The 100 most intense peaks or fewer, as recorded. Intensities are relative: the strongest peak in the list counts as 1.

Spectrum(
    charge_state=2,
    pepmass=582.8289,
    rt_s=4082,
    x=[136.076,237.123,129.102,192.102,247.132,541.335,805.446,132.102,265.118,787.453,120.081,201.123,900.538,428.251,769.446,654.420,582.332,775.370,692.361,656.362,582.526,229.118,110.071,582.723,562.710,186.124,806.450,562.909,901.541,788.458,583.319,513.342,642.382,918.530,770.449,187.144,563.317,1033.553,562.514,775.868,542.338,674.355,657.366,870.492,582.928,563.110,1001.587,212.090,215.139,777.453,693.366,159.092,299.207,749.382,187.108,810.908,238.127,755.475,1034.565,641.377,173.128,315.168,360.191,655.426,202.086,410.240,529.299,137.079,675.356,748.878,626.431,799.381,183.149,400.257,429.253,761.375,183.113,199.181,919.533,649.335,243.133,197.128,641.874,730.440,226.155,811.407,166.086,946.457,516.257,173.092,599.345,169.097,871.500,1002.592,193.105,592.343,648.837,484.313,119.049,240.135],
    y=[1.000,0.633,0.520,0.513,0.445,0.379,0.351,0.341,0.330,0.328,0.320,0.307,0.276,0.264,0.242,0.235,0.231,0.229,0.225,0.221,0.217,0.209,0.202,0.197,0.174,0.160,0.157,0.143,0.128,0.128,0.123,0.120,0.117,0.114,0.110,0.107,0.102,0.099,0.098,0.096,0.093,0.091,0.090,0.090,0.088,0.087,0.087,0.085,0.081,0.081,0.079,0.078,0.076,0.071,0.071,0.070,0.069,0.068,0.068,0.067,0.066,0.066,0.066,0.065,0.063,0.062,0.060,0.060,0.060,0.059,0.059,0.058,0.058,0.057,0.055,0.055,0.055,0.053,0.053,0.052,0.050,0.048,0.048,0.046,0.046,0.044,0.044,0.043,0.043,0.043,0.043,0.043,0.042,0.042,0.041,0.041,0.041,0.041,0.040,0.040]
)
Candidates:
1) YTIGKEIIDL (0.99)
Calculated monoisotopic mass: 1163.6438 Da | Bond coverage: 9 of 9 | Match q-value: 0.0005 | Neutral mass: 1163.643 Da | Residues whose order the peaks leave open: none
Peak identities: 136.08 [Y immonium], 237.12 [a2], 247.13 [y2], 805.45 [b7], 132.10 [y1], 265.12 [b2], 787.45 [y7], 900.54 [y8], 428.25 [internal IGKE], 769.45 [y7-H2O], 692.36 [b6], 229.12 [y2-H2O], 186.12 [internal GK], 806.45 [b7 M+1], 901.54 [y8 M+1], 788.46 [y7 M+1], 918.53 [b8], 770.45 [y7-H2O M+1], 187.14 [internal TI-CO], 563.32 [b5], 1033.55 [b9], 674.36 [b6-H2O], 1001.59 [y9], 215.14 [internal TI], 777.45 [a7], 693.37 [b6 M+1], 299.21 [internal IGK], 238.13 [a2 M+1], 1034.57 [b9 M+1], 315.17 [internal GKE], 360.19 [b3-H2O], 137.08 [Y immonium M+1], 675.36 [b6-H2O M+1], 400.26 [internal TIGK], 429.25 [internal IGKE M+1], 919.53 [b8 M+1], 243.13 [internal EI], 197.13 [internal TI-H2O], 730.44 [y6], 1002.59 [y9 M+1], 484.31 [internal KEII]

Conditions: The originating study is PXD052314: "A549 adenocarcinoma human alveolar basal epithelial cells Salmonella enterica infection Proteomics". The study's record names Escherichia coli and Homo sapiens. Conditions of this sample: strain: A549; material: cells. No enzymatic digestion preceded the measurement of these peptides. Fragmentation: HCD; instrument: Orbitrap Exploris 480.